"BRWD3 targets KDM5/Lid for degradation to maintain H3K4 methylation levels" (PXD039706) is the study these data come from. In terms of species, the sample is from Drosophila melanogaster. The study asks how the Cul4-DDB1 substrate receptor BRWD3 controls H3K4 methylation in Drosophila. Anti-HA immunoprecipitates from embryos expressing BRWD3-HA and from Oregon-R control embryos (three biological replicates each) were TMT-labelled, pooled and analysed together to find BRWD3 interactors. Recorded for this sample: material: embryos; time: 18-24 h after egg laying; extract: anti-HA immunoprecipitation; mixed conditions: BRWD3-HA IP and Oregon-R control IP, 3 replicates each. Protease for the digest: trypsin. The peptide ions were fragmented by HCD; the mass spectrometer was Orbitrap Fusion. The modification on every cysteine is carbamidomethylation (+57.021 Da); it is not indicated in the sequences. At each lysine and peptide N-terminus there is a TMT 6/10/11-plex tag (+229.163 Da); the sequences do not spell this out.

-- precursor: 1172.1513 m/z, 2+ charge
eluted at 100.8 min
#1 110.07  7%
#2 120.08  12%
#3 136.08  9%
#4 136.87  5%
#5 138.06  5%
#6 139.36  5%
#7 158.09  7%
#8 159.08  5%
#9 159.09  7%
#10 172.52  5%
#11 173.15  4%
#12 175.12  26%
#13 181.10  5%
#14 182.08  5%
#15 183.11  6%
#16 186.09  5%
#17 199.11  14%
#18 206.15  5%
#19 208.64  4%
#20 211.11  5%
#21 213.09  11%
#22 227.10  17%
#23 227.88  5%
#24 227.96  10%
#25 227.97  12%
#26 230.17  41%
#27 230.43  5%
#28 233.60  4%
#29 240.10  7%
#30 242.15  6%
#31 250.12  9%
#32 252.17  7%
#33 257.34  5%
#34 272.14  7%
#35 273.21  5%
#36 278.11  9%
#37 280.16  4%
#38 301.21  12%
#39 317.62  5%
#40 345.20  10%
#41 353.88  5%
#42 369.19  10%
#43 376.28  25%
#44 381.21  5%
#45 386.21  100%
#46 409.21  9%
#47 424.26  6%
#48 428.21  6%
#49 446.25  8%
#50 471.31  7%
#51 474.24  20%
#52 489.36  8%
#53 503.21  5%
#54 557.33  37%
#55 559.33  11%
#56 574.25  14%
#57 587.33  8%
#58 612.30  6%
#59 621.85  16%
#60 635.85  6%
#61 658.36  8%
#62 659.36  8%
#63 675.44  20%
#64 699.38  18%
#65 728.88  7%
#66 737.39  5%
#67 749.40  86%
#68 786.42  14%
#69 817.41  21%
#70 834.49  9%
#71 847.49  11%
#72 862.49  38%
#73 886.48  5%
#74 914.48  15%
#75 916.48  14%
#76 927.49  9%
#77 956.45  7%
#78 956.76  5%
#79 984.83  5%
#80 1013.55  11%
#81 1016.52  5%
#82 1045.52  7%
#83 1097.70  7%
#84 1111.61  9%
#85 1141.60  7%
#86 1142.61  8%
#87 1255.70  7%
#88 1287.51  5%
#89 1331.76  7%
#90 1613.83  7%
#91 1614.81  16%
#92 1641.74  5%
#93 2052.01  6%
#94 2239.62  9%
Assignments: imm. W (159.09) | intact tag (230.17) | b1 (345.20) | y1 (376.28) | a2 (446.25) | b2 (474.24) | y2 (489.36) | a3 (559.33) | b3 (587.33) | b4 (658.36) | y3 (675.44) | b5 (786.42) | y5 (847.49) | a6 (886.48) | b6 (914.48) | b7 (1013.55) | b8 (1141.60) | b8 iso1 (1142.61)
Matches:
1. DEIAQQVQLLEGDWLK	0.99
PTMs: only the fixed ones | Elemental formula: C100[13C]8H173N23[15N]2O32 | Calculated mass: 2342.2888 Da | Error: -0.3 ppm | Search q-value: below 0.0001 | Protein match: Karst, isoform E (kst, A8JNJ6) | Location: 2903-2918 | Order not shown by the fragments: L9-E11, G12-D13